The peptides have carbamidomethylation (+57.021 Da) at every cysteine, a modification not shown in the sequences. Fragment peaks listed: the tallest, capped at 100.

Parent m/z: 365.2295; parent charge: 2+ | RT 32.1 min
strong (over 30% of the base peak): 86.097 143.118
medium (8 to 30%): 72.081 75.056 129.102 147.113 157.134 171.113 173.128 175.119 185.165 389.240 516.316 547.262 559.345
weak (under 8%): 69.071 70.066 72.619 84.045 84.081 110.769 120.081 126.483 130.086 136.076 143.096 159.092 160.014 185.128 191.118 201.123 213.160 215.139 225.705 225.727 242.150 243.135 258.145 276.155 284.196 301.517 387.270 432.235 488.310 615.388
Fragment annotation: 147.11 -> y_1, 276.16 -> y_2, 389.24 -> y_3, 488.31 -> y_4, 559.35 -> y_5, 171.11 -> b_2, 242.15 -> b_3, 129.10 -> y_1-H2O, 130.09 -> y_1-NH3, 258.15 -> y_2-H2O, 143.12 -> a_2, 157.13 -> int IA-CO, 185.13 -> int IA, 185.17 -> int VL-CO, 213.16 -> int VL, 215.14 -> int LE-CO, 243.14 -> int LE, 284.20 -> int IAV, 72.08 -> imm(V), 84.05 -> imm(E-H2O), 84.08 -> imm(K-NH3), 86.10 -> imm(L/I)
Peptide call: GIAVLEK
Assignment confidence: 99%
Formula: C33H60N8O10 | Monoisotopic mass: 728.4432 Da | Explained intensity: 76% | Bonds covered: 5 of 6 | Species: Streptomyces peucetius | Residues the ladder does not order: G1-I2

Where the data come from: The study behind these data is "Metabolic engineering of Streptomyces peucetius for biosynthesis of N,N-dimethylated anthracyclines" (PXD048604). Species of origin: Streptomyces peucetius subsp. caesius. Proteolytic enzyme: trypsin. Recorded with HCD fragmentation (instrument: Q Exactive HF).